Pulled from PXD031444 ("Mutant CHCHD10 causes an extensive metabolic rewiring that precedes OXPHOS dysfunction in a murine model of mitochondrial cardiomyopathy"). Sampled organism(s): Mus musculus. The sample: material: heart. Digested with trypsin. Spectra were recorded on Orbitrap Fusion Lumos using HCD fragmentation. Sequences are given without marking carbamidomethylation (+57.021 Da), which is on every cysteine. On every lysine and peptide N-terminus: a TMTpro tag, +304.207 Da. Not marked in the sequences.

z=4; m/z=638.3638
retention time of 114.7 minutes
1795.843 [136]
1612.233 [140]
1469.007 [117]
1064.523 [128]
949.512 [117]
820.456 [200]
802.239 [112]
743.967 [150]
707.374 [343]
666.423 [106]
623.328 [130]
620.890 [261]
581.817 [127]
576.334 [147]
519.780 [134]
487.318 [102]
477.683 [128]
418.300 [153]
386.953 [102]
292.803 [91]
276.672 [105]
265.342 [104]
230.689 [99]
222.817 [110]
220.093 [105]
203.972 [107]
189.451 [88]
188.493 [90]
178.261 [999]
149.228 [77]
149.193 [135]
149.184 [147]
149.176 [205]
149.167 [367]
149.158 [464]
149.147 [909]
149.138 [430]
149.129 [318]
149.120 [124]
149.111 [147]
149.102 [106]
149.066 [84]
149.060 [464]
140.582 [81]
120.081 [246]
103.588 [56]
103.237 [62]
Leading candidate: LCELEDFVEDLKK
Estimated confidence: almost certain, 99%
Monoisotopic mass: 2549.4233 Da | Share of listed intensity explained: 17% | Observed mass: 2549.426 Da | Residues whose order the peaks leave open: C2-E3, F7-V8, E9-K13
Ion assignments: 120.081 is Imm-F, 418.300 is b1, 620.890 is y5^2+, 707.374 is b3, 743.967 is y7^2+, 820.456 is b4, 949.512 is b5, 1064.523 is b6